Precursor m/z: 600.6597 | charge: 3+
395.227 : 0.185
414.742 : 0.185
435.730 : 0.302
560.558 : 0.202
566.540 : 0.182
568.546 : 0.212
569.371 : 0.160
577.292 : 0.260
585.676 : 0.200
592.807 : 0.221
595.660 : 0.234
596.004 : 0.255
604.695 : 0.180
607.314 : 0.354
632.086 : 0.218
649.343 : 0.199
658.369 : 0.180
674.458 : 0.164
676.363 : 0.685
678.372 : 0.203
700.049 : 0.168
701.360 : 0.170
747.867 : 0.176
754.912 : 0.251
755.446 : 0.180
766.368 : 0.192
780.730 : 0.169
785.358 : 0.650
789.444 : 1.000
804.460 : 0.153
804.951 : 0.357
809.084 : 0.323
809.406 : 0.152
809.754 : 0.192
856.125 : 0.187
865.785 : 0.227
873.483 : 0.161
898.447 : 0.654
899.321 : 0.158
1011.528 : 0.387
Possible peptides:
- TFHNAVDLIIVREVSS [good, 90%]
Modifications: none
Chemical formula: C80H130N22O25
Theoretical neutral mass: 1798.9577 Da
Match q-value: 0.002
Protein match: Erbin (Erbin, Q80TH2)
Position in protein: 1387-1402
Order not fixed by the main ion series: T1-D7, R12-E13
Ions assigned: 395.227 y7++, 577.292 y5, 676.363 y6, 754.912 b13++, 785.358 b7, 789.444 y7, 804.460 b14++, 898.447 b8, 1011.528 b9

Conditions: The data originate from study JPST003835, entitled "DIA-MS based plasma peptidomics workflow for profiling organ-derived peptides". This one is from Mus musculus. Sample details: material: liver; extract: endogenous peptide extract. Undigested sample; no protease applied. Spectra were acquired on timsTOF HT.